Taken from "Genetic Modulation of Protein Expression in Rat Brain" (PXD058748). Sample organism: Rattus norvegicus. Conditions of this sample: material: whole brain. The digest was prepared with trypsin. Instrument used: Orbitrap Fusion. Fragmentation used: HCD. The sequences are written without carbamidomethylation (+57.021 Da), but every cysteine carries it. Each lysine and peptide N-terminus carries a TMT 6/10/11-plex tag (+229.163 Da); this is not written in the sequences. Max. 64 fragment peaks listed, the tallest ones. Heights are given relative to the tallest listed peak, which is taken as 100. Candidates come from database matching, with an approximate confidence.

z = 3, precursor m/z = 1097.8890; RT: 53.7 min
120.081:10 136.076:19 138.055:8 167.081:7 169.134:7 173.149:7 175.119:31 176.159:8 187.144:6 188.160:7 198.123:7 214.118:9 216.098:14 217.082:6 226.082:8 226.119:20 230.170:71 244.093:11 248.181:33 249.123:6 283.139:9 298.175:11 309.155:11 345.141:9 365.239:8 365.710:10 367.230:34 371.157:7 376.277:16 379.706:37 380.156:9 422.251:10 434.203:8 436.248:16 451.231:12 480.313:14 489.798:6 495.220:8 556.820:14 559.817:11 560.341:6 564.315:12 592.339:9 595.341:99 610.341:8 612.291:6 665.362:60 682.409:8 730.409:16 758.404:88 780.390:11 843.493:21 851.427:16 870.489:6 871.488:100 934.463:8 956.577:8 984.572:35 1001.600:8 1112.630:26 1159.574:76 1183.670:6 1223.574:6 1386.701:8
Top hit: HLDYLIQATNETNVNIPQM[Oxidation]ADTLFER
Est. probability: 99%
Runners-up: none
Theoretical neutral mass: 3290.6444 Da
Mass error: +0.2 ppm
Explained intensity: 80%
Bond coverage: 15 of 25
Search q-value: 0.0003
Source protein: Clathrin coat assembly protein AP180 (Snap91, Q05140)
Taxon: Rattus norvegicus
Peak annotations: y1 = 175.119, y3 = 451.231, y3++ = 226.119, y4 = 564.315, y5 = 665.362, y6 = 780.390, y7 = 851.427, y10 = 1223.574, y10++ = 612.291, b1 = 367.230, b2 = 480.313, b3 = 595.341, b3++ = 298.175, b4 = 758.404, b4++ = 379.706, b5 = 871.488, b5++ = 436.248, b6 = 984.572, b7 = 1112.630, b7++ = 556.820, b8 = 1183.670, b8++ = 592.339, y3-NH3 = 434.203, y8-CH4SO = 934.463, y10-CH4SO = 1159.574, y12-CH4SO = 1386.701, a4 = 730.409, a5 = 843.493, a6 = 956.577, internal NV = 214.118, internal TN = 216.098, internal DT = 217.082, internal NE-H2O = 226.082, internal NE = 244.093, internal TNE = 345.141, imm(F) = 120.081, imm(Y) = 136.076, cleaved tag = 230.170